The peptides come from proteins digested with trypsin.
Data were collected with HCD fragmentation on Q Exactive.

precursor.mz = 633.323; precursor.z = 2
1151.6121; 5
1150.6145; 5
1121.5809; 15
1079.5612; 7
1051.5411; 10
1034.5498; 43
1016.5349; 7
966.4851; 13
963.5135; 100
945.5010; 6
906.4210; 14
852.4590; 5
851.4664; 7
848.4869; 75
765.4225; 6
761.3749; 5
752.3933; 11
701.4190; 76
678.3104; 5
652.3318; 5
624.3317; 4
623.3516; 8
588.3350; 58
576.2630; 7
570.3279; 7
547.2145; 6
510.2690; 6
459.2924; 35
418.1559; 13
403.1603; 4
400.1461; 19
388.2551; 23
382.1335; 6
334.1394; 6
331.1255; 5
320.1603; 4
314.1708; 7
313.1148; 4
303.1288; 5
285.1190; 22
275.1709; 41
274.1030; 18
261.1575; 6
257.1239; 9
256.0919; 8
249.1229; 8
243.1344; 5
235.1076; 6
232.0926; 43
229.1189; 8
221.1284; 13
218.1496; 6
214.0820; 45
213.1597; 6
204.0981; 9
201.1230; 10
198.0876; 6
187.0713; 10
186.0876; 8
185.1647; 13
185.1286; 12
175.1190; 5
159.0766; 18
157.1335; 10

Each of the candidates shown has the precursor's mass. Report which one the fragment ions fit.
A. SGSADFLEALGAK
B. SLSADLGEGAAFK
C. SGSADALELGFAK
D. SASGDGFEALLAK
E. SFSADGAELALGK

A = SGSADFLEALGAK.

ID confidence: firm
Labelled peaks: y2 218.1496 | y3 275.1709 | y4 388.2551 | y5 459.2924 | y6 588.3350 | y7 701.4190 | y8 848.4869 | y9 963.5135 | y10 1034.5498 | y11 1121.5809 | b3 232.0926 | b4 303.1288 | b5 418.1559 | b7 678.3104 | y2-NH3 201.1230 | y6-H2O 570.3279 | y9-H2O 945.5010 | y10-H2O 1016.5349 | b3-H2O 214.0820 | b4-H2O 285.1190 | b5-H2O 400.1461 | b6-H2O 547.2145 | a3 204.0981 | int. SA 159.0766 | int. AD 187.0713 | int. LE 243.1344 | int. SAD-H2O 256.0919 | int. FL 261.1575 | int. SAD 274.1030 | int. LEA 314.1708 | int. GSAD 331.1255 | int. ADF 334.1394
Another precursor seems to contribute: LALDVEIATYR/2 at m/z 632.35, with y1 175.1190 | b2 185.1286 | y4 510.2690 | y5 623.3516 | y6 752.3933 | y7 851.4664 | y8 966.4851 | y10 1150.6145